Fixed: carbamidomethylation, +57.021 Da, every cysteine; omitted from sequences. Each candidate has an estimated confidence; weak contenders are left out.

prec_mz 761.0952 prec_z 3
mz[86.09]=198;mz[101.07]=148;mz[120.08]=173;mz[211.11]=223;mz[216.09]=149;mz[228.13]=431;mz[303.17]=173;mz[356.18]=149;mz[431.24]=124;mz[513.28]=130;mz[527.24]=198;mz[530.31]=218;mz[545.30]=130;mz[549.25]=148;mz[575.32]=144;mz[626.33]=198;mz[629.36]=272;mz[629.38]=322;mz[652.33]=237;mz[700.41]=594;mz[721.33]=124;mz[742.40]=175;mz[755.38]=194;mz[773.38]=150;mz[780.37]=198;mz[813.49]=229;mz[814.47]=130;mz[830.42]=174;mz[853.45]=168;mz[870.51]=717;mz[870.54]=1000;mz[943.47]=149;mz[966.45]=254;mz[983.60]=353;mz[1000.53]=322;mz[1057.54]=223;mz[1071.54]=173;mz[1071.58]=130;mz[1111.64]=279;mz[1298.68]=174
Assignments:
86.09 → L/I immonium
101.07 → Q immonium
120.08 → F immonium
211.11 → b2-17
228.13 → b2
303.17 → y3
431.24 → y4
513.28 → y5-17
530.31 → y5
629.38 → y6
700.41 → y7
813.49 → y8
853.45 → b9
870.51 → y9
983.60 → y10
1057.54 → b11
1111.64 → y12
1298.68 → b14
Hits:
1. VQPGDSVAVFGLGAIGLAVVQGAR (prob. 0.99)
Modifications: none
Cleavages seen: 12 of 23
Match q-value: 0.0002
Protein: S-(hydroxymethyl)glutathione dehydrogenase (frmA, Q8X5J4)
Position in protein: 184-207
Neutral mass: 2280.264 Da
Order taken from the database: V1-Q2, P3-V9, F10-G11, G13-A14, G22-R24

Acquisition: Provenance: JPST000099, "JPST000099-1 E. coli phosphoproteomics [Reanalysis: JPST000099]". Sampled organism(s): Escherichia coli. Protease used: trypsin. Data acquired on TripleTOF 5600.